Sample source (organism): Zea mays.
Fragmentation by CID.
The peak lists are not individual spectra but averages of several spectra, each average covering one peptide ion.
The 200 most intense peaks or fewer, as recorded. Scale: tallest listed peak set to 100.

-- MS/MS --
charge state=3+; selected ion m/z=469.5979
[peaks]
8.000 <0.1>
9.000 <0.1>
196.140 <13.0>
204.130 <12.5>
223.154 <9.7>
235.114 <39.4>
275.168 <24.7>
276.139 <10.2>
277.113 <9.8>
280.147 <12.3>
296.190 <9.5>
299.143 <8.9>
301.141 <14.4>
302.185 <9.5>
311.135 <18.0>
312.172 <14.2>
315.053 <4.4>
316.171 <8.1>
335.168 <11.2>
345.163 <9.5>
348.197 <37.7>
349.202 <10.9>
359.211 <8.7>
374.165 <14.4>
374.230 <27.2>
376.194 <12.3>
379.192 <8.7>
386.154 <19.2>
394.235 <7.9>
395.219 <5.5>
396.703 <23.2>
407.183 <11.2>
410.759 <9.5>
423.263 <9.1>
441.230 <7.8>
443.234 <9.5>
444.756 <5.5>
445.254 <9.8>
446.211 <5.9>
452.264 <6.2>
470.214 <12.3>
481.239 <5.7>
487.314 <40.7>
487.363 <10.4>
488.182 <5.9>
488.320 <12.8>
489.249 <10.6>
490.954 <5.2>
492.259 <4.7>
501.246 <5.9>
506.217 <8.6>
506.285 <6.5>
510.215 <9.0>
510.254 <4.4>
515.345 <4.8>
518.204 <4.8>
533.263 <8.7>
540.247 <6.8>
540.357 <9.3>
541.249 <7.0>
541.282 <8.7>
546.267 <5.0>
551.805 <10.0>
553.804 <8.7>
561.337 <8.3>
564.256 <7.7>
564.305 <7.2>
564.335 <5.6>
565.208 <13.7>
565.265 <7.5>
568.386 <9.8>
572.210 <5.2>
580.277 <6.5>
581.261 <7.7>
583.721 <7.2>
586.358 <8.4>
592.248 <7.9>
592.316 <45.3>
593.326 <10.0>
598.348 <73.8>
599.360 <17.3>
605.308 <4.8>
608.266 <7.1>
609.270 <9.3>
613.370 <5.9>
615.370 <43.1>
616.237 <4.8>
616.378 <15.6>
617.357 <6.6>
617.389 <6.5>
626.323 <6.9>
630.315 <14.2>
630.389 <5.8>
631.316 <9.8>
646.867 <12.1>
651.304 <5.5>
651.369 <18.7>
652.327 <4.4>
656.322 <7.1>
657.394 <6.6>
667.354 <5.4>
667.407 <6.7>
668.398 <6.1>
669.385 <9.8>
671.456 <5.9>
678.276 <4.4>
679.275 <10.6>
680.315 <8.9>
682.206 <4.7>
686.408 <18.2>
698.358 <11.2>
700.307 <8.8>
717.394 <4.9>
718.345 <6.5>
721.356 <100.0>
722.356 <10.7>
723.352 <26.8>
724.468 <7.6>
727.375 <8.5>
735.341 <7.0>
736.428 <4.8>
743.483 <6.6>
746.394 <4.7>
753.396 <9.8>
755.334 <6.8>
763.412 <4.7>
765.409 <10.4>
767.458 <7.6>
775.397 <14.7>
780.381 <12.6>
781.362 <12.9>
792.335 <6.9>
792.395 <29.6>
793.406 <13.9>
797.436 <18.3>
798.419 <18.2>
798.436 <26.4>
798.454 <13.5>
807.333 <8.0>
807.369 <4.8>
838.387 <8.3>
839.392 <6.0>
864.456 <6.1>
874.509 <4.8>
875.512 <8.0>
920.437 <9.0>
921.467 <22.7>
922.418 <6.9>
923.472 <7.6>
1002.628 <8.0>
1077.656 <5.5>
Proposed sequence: PHLPFEAQLVAGK
Estimated probability: 99%
PTMs: none; Formula: C66H103N17O17; Share of listed intensity explained: 41%; Order not shown by the fragments: P1-H2, G12-K13
Peak annotations: 721.356 -> b6; 598.348 -> y6-17; 592.316 -> b5; 615.370 -> y6; 487.314 -> y5; 235.114 -> b2; 348.197 -> b3; 792.395 -> b7; 374.230 -> y4; 798.436 -> y8-17; 275.168 -> y3; 396.703 -> b7^2+; 797.436 -> y8-18; 686.408 -> y7; 599.360 -> y6-17 isotope; 616.378 -> y6 isotope; 374.165 -> int PFE; 793.406 -> b7 isotope; 488.320 -> y5 isotope; 204.130 -> y2; 349.202 -> b3 isotope; 722.356 -> b6 isotope; 593.326 -> b5 isotope; 669.385 -> y7-17; 277.113 -> int FE; 445.254 -> b4; 920.437 -> b8; 617.389 -> y6 2nd isotope